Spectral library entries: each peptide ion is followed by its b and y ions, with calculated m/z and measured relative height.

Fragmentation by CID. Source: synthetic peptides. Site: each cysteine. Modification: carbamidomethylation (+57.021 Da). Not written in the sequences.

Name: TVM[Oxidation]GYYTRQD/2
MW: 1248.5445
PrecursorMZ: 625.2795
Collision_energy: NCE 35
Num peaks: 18
201.123 3 b2
262.103 4 y2
348.159 6 b3
405.180 2 b4
418.204 8 y3
494.731 3 b8++
519.252 18 y4
525.221 100 y8++
558.761 38 b9++
568.244 12 b5
574.756 3 y9++
682.315 32 y5
731.307 6 b6
832.355 4 b7
845.379 6 y6
902.400 28 y7
988.456 12 b8
1049.436 25 y8

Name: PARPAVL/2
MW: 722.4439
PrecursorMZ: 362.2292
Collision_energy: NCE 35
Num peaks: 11
132.102 39 y1
169.097 5 b2
231.170 7 y2
247.148 6 b5++
296.682 100 b6++
325.198 22 b3
399.260 16 y4
493.288 22 b5
555.361 10 y5
592.357 99 b6
626.398 9 y6

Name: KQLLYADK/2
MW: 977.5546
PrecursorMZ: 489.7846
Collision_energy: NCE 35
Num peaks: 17
147.113 6 y1
242.168 2 b4++
257.161 3 b2
262.140 6 y2
333.177 10 y3
361.708 1 y6++
370.245 5 b3
416.732 10 b7++
425.737 2 y7++
483.329 12 b4
496.240 11 y4
609.324 19 y5
646.392 7 b5
717.429 7 b6
722.408 60 y6
832.456 35 b7
850.467 100 y7

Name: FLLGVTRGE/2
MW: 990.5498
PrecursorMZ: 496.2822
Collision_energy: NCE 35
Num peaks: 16
205.082 3 y2
261.160 47 b2
361.183 7 y3
366.206 26 y7++
374.244 17 b3
394.245 2 b7++
422.756 2 b8++
431.265 7 b4
462.231 47 y4
530.334 23 b5
561.299 13 y5
618.321 74 y6
631.381 4 b6
731.405 100 y7
787.482 8 b7
844.489 4 y8

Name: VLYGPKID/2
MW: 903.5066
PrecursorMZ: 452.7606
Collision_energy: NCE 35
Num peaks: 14
213.160 36 b2
346.684 9 y6++
375.224 2 y3
376.223 7 b3
386.242 2 b7++
403.226 2 y7++
433.245 5 b4
472.277 8 y4
529.298 16 y5
530.297 4 b5
658.392 2 b6
692.361 100 y6
771.476 7 b7
805.445 2 y7

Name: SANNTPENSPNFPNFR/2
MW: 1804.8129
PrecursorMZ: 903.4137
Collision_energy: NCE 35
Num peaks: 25
322.187 2 y2
387.162 2 b4
436.230 4 y3
488.210 22 b5
533.283 93 y4
659.812 9 y11++
680.352 13 y5
710.336 5 y12++
714.305 3 b7
767.358 6 y13++
794.394 4 y6
824.379 12 y14++
828.348 5 b8
891.447 53 y7
915.380 5 b9
978.479 23 y8
1092.522 11 y9
1126.476 5 b11
1221.565 4 y10
1273.544 30 b12
1318.617 100 y11
1419.665 7 y12
1484.640 1 b14
1533.708 1 y13
1631.708 3 b15

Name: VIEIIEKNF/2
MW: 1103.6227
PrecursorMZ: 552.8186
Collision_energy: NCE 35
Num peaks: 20
166.086 9 y1
213.160 20 b2
280.129 31 y2
325.679 3 y5++
342.202 23 b3
408.224 22 y3
413.258 3 b7++
446.742 7 y7++
455.286 32 b4
470.279 44 b8++
503.284 8 y8++
537.267 37 y4
568.370 15 b5
650.351 41 y5
697.413 22 b6
763.435 21 y6
825.508 100 b7
892.477 45 y7
939.551 49 b8
1005.562 1 y8

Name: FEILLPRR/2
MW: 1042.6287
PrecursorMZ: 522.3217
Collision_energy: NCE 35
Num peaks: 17
175.119 23 y1
271.182 10 y4++
277.118 56 b2
327.724 14 y5++
331.220 1 y2
384.266 100 y6++
390.202 33 b3
428.273 62 y3
435.266 4 b7++
448.787 14 y7++
503.286 26 b4
541.357 21 y4
616.370 4 b5
654.441 27 y5
767.525 11 y6
869.524 23 b7
896.568 3 y7

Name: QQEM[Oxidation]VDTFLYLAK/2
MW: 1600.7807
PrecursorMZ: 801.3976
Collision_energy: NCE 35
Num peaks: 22
257.124 3 b2
331.234 21 y3
386.167 2 b3
494.297 37 y4
533.202 1 b4
607.381 23 y5
608.818 12 y10++
632.271 4 b5
673.339 9 y11++
737.368 5 y12++
747.298 3 b6
754.450 22 y6
855.497 29 y7
970.524 100 y8
995.414 2 b8
1069.593 45 y9
1108.498 3 b9
1216.628 15 y10
1271.561 3 b10
1345.671 15 y11
1384.645 2 b11
1455.682 2 b12